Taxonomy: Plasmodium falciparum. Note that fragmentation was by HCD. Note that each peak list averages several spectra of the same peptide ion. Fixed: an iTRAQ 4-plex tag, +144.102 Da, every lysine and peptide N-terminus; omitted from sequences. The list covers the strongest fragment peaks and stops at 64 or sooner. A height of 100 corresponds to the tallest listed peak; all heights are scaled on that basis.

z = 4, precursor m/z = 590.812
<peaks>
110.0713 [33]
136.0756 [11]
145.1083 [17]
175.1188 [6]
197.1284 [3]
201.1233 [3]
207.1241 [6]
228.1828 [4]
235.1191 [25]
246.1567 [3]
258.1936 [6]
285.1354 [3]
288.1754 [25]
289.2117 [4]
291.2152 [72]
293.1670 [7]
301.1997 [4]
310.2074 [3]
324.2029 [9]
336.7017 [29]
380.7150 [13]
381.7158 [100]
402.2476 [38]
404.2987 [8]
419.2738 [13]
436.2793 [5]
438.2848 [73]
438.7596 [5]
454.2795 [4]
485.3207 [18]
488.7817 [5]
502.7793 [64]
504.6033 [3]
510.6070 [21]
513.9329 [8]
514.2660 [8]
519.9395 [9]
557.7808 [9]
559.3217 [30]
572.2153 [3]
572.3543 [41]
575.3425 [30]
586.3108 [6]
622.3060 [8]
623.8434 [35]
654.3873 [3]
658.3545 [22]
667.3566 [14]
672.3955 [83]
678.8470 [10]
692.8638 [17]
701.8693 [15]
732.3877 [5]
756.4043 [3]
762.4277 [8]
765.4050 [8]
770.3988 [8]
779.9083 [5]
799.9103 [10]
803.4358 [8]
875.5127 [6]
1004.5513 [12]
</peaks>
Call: TKEDIEIESSHMPHFK
Est. probability: 99%
Modifications: only the fixed ones
Order not shown by the fragments: K2-E3, S10-H11
Ion assignments:
<peaks>
110.0713 [33] "immonium H"
136.0756 [11] "n/a"
145.1083 [17] "cleaved tag"
175.1188 [6] "n/a"
197.1284 [3] "n/a"
201.1233 [3] "n/a"
207.1241 [6] "int PH-CO"
228.1828 [4] "n/a"
235.1191 [25] "int PH"
246.1567 [3] "b1"
258.1936 [6] "n/a"
285.1354 [3] "int HF"
288.1754 [25] "y3^2"
289.2117 [4] "n/a"
291.2152 [72] "y1"
293.1670 [7] "n/a"
301.1997 [4] "n/a"
310.2074 [3] "n/a"
324.2029 [9] "b3^2"
336.7017 [29] "y4^2"
380.7150 [13] "n/a"
381.7158 [100] "b4^2"
402.2476 [38] "int KE"
404.2987 [8] "n/a"
419.2738 [13] "n/a"
436.2793 [5] "n/a"
438.2848 [73] "y2"
438.7596 [5] "n/a"
454.2795 [4] "n/a"
485.3207 [18] "n/a"
488.7817 [5] "n/a"
502.7793 [64] "b6^2"
504.6033 [3] "n/a"
510.6070 [21] "n/a"
513.9329 [8] "n/a"
514.2660 [8] "y7^2"
519.9395 [9] "b11^3"
557.7808 [9] "y8^2"
559.3217 [30] "b7^2"
572.2153 [3] "n/a"
572.3543 [41] "n/a"
575.3425 [30] "y3"
586.3108 [6] "precursor-H2O^4"
622.3060 [8] "y9^2"
623.8434 [35] "b8^2"
654.3873 [3] "y4-H2O"
658.3545 [22] "b9-H2O^2"
667.3566 [14] "b9^2"
672.3955 [83] "y4"
678.8470 [10] "y10^2"
692.8638 [17] "n/a"
701.8693 [15] "b10-H2O^2"
732.3877 [5] "n/a"
756.4043 [3] "n/a"
762.4277 [8] "b4"
765.4050 [8] "n/a"
770.3988 [8] "b11-H2O^2"
779.9083 [5] "n/a"
799.9103 [10] "y12^2"
803.4358 [8] "y5"
875.5127 [6] "b5"
1004.5513 [12] "b6"
</peaks>